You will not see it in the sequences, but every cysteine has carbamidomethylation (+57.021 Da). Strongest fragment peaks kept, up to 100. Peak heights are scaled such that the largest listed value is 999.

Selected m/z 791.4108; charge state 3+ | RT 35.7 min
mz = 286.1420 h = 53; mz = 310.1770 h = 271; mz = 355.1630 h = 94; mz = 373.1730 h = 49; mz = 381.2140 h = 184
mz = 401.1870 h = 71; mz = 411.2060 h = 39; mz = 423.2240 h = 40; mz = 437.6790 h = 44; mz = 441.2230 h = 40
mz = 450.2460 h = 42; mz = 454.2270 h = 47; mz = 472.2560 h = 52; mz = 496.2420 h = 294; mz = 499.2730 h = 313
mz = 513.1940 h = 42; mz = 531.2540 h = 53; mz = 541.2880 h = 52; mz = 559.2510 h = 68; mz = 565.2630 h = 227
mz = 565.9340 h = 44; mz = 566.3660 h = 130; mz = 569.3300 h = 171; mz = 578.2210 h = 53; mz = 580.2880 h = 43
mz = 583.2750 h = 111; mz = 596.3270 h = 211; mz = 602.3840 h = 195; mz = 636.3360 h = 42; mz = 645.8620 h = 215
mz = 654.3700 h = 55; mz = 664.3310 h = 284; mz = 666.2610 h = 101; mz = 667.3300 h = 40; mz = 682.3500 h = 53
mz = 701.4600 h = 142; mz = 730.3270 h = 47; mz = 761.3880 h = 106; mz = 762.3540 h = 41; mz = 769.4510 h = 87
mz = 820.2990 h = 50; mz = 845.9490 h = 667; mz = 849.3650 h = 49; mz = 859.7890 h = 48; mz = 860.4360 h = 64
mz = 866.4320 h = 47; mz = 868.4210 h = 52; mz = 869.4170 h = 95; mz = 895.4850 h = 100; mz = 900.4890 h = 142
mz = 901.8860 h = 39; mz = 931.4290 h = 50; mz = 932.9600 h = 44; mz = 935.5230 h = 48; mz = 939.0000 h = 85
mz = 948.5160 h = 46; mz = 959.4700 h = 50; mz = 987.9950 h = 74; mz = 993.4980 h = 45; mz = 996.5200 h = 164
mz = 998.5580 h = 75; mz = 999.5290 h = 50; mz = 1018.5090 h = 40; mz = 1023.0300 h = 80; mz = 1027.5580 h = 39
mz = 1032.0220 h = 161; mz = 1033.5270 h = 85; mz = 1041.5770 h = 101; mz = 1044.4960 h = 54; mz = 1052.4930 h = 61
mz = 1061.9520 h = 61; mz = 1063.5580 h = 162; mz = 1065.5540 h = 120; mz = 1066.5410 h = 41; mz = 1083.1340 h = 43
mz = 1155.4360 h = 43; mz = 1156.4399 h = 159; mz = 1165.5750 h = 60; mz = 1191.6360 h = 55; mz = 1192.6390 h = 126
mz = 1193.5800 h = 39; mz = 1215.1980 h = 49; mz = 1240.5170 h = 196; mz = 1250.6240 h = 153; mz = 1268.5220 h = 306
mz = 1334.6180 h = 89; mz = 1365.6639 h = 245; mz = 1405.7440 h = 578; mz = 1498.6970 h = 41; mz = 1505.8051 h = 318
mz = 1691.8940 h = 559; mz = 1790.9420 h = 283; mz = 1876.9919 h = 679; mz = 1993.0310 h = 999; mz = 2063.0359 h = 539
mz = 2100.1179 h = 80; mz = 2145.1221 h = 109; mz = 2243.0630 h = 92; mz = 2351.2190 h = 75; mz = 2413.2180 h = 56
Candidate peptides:
1) [Glu->pyro-Glu]-EVVADSVWVDVKDSCVGSLVVK, 75%
Measured neutral mass: 2371.211 Da
Ions assigned: 286.1420 is int VAD, 310.1770 is b(3), 373.1730 is int VADS, 381.2140 is b(4), 401.1870 is int WVD, 472.2560 is int SVWV, 496.2420 is b(5), 565.2630 is b(6)-H2O, 583.2750 is b(6), 596.3270 is y(11)²⁺, 602.3840 is y(6), 645.8620 is y(12)²⁺, 664.3310 is b(7)-H2O, 682.3500 is b(7), 701.4600 is y(7), 845.9490 is y(15)²⁺, 868.4210 is b(8), 895.4850 is y(16)²⁺, 939.0000 is y(17)²⁺, 948.5160 is y(9), 987.9950 is y(18)-NH3²⁺, 996.5200 is y(18)²⁺, 1023.0300 is y(19)-H2O²⁺, 1032.0220 is y(19)²⁺, 1063.5580 is y(10), 1191.6360 is y(11), 1405.7440 is y(13), 1876.9919 is y(17), 2063.0359 is y(19), 2145.1221 is y(20)-NH3

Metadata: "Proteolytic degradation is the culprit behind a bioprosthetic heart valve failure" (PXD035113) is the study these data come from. Species: Homo sapiens. The digest was prepared with trypsin. MS used: maXis.